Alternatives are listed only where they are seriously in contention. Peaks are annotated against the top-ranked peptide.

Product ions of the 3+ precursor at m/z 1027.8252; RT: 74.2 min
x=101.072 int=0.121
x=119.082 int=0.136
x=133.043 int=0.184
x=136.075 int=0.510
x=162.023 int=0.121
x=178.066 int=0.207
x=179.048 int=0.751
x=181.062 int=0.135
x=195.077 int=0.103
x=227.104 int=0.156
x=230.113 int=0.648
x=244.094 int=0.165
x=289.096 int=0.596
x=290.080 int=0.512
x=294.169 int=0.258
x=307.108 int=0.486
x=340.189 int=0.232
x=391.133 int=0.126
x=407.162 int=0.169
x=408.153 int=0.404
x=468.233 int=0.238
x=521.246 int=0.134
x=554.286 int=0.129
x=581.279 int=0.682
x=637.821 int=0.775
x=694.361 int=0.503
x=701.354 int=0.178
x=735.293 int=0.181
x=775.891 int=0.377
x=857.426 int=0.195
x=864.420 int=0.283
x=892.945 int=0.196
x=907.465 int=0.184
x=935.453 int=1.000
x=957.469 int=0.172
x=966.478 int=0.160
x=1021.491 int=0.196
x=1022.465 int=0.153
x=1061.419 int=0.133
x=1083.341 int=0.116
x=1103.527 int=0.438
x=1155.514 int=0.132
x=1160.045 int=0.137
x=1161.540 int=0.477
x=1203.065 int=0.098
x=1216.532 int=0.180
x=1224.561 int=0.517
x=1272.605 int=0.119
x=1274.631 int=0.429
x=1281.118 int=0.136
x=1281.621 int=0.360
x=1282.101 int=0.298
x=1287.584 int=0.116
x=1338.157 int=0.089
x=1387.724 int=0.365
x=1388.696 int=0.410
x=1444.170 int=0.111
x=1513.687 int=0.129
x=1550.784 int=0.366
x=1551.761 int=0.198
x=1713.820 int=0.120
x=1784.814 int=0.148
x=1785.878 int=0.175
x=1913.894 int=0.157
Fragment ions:
b7 935.453
b10^2 637.821
y1 179.048
b9^2 581.279
int. TQ 230.113
y2-18 289.096
b19^2 1224.561
y2-17 290.080
Imm-Y 136.075
b11^2 694.361
y2 307.108
b9 1161.540
b10 1274.631
y3 408.153
b12^2 775.891
b12 1550.784
b11 1387.724
b20^2 13C 1281.621
b6 864.420
b2 294.169
b7^2 468.233
int. PEL 340.189
b14^2 892.945
b16^2 1021.491
b13^2 857.426
a7 907.465
Imm-C(cam) 133.043
b5 701.354
b15^2 957.469
int. NE 244.094
b15 1913.894
int. PE 227.104
y8-18 1022.465
b18^2 1160.045
b20^2 1281.118
y4 521.246
b4 554.286
y12-18 1513.687
y3-17 391.133
Imm-Q 101.072
b13 1713.820
b20-17^2 1272.605
Matches:
- RHPYFYAPELLYYAEQYNEILTQC[+57.0215] (probable, 90%)
Mods: carbamidomethylation on C24
Elemental formula: C144H201N33O41S
Monoisotopic mass: 3080.4378 Da
Precursor error: +5.2 ppm
Bond coverage: 19 of 23
Protein: Albumin (Alb, P07724)
Location: 169-192
Protein's organism: Mus musculus
Precursor neutral mass: 3080.454 Da
Specificity: one end was not made by the enzyme

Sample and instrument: Source organism: Mus musculus. Experimental condition: material: visceral (epididymal) adipose tissue explant secretome; treatment: exercise training; health: obese; medium: EX-CELL 325 PF CHO serum-free medium. Peptides were produced with trypsin as the protease.